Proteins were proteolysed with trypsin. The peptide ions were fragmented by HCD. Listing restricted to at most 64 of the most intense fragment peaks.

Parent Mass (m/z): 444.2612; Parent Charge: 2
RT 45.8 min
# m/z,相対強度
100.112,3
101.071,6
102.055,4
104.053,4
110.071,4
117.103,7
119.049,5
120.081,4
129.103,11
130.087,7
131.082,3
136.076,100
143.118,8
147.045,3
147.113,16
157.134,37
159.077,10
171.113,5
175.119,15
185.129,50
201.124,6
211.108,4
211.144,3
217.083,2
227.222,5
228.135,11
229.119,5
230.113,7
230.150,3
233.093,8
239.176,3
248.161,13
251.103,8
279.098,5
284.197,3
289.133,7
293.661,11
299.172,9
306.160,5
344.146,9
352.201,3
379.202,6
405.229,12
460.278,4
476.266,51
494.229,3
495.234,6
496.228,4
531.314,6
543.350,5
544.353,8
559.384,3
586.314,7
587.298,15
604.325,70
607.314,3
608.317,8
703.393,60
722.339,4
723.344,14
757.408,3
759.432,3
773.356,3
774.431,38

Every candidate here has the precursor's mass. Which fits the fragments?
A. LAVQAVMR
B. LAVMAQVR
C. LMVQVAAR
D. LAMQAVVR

Answer A: LAVQAVMR. The b and y ion matches total 10 for A, 7 for B, 2 for C and 5 for D.

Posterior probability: 0.99
Labelled peaks:
mz,ion
175.119,y1
306.160,y2
405.229,y3
476.266,y4
604.325,y5
703.393,y6
352.201,y6^2+
774.431,y7
185.129,b2
284.197,b3
289.133,y2-17
587.298,y5-17
757.408,y7-17
379.202,y7-17^2+
157.134,a2
143.118,AV-28 internal
171.113,AV internal
228.135,VQ internal
299.172,AVQ internal
101.071,imm(Q)
104.053,imm(M)